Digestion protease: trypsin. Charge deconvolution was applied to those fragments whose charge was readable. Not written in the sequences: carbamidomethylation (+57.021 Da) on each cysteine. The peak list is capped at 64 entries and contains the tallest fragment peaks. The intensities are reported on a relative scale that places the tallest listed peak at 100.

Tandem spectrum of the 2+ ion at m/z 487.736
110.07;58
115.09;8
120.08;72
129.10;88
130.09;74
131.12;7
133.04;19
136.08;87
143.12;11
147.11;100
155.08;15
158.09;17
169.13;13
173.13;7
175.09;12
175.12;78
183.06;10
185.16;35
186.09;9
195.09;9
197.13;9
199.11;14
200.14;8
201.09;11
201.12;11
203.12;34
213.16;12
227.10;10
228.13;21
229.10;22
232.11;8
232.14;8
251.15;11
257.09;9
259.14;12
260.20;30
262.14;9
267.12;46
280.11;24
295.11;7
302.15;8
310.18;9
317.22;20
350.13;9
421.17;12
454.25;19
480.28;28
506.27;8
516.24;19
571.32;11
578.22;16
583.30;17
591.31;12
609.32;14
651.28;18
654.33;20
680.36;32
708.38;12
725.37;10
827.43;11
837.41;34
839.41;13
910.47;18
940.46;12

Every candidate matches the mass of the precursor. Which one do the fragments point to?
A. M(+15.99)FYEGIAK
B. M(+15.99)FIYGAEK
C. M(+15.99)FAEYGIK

Option C. Matched b and y ion counts: 4 for A, 4 for B and 8 for C.

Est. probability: 0.99
Peak assignments: {"imm F": 120.08, "y(1)-H2O": 129.10, "y(1)-NH3": 130.09, "imm Y": 136.08, "y(1)": 147.11, "y(2)": 260.20, "a(2)": 267.12, "b(2)": 295.11, "b(3)-CH4SO": 302.15, "y(3)": 317.22, "internal-EYG": 350.13, "internal-AEYG": 421.17, "y(4)": 480.28, "y(5)-H2O": 591.31, "y(5)": 609.32, "b(6)-CH4SO": 651.28, "y(6)": 680.36, "y(7)": 827.43}